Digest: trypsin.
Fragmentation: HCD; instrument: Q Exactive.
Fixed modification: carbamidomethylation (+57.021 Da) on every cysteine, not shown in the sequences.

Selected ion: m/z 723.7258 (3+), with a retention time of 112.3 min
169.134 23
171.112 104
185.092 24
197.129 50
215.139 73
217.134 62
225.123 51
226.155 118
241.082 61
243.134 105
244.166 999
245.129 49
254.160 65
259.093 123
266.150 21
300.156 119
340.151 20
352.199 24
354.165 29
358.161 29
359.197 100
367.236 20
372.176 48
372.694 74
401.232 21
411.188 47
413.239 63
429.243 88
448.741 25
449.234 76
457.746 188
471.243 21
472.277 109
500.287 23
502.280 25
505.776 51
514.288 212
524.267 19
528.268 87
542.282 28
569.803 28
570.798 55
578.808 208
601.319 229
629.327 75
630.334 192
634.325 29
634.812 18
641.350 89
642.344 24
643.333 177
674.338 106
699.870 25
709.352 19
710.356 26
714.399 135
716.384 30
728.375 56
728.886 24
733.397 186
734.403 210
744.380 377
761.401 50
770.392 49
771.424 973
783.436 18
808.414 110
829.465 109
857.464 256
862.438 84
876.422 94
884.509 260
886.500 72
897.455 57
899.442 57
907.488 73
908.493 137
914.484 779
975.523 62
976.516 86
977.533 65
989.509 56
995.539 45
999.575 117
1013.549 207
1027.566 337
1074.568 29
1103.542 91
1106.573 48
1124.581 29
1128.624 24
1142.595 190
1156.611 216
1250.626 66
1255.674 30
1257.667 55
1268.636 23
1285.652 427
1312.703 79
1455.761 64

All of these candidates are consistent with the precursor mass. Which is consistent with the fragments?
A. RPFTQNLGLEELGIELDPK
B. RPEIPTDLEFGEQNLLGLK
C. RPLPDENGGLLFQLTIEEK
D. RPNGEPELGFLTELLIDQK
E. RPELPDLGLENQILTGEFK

Candidate A. Matched b and y ion counts: 29 for A, 1 for B, 1 for C, 1 for D and 1 for E.

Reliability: 99%
What each peak is: int(LG) at 171.11, int(PF-28) at 217.13, int(LE-18) at 225.12, y2-18 at 226.16, int(EE-18) at 241.08, int(LE) at 243.13, y2 at 244.17, int(PF) at 245.13, b2 at 254.16, int(EE) at 259.09, int(GLE) at 300.16, int(ELD-18) at 340.15, int(LEE-18) at 354.17, int(ELD) at 358.16, y3 at 359.20, int(LEE) at 372.18, b6^2+ at 372.69, b3 at 401.23, int(LGLE) at 413.24, b8-18^2+ at 448.74, b8-17^2+ at 449.23, b8^2+ at 457.75, int(IELD) at 471.24, y4 at 472.28, b4 at 502.28, b9-17^2+ at 505.78, b9^2+ at 514.29, b10-18^2+ at 569.80, b10^2+ at 578.81, y5 at 601.32, b5 at 630.33, b11-18^2+ at 634.33, b11-17^2+ at 634.81, b11^2+ at 643.33, b12^2+ at 699.87, y6 at 714.40, a6 at 716.38, b13^2+ at 728.38, b6 at 744.38, y7 at 771.42, a7 at 829.47, b7 at 857.46, y8 at 884.51, b8-17 at 897.46, b8 at 914.48, y9-18 at 995.54, a9 at 999.58, y9 at 1013.55, b9 at 1027.57, y10-18 at 1124.58, y10 at 1142.60, b10 at 1156.61, y11 at 1255.67, a11 at 1257.67, b11-17 at 1268.64, b11 at 1285.65, y12 at 1312.70, b13 at 1455.76
Probably co-isolated: TLHVEEVVPSVIEPSFGLGR, 3+, precursor 722.39. Ions: b2 at 215.14, b3 at 352.20, b6 at 709.35, y7 at 733.40, y8 at 862.44, b8 at 907.49, y9 at 975.52